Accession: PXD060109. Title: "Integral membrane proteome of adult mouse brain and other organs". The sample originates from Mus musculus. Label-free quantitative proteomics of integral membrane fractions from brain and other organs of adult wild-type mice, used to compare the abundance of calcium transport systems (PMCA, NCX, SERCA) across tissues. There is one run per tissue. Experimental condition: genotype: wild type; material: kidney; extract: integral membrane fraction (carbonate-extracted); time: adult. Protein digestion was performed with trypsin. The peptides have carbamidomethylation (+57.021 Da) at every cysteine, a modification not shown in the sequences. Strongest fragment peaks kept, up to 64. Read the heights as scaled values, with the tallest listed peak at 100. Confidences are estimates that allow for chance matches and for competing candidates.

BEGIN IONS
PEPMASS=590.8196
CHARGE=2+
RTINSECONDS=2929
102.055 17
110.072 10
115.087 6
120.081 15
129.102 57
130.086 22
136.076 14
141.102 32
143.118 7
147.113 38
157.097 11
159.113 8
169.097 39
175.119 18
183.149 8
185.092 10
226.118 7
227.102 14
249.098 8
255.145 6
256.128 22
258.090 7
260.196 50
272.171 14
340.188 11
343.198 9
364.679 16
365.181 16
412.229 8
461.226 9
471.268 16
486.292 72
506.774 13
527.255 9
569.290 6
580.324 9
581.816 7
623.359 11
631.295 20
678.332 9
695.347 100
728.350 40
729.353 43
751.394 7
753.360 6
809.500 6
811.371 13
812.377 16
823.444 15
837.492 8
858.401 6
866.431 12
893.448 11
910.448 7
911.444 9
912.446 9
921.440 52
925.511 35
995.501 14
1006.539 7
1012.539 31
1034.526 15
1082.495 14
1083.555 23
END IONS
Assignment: PASPARDPELK (confidence 99%)
PTMs: none; Elemental formula: C51H85N15O17; Precursor error: -0.1 ppm; Share of listed intensity explained: 58%; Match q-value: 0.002; Taxon: Mus musculus; Neutral mass: 1179.625 Da
Assigned peaks: y1+ = 147.11, y2+ = 260.20, y4+ = 486.29, y8+ = 925.51, y9+ = 1012.54, y9++ = 506.77, b2+ = 169.10, b3+ = 256.13, b6+ = 580.32, b7+ = 695.35, b9+ = 921.44, b9++ = 461.23, b10+ = 1034.53, y1-H2O+ = 129.10, y1-NH3+ = 130.09, a2+ = 141.10, a9+ = 893.45, precursor-H2O++ = 581.82, int(SP-CO) = 157.10, int(SP) = 185.09, int(PE) = 227.10, int(PEL) = 340.19, int(SPAR) = 412.23, E immonium = 102.06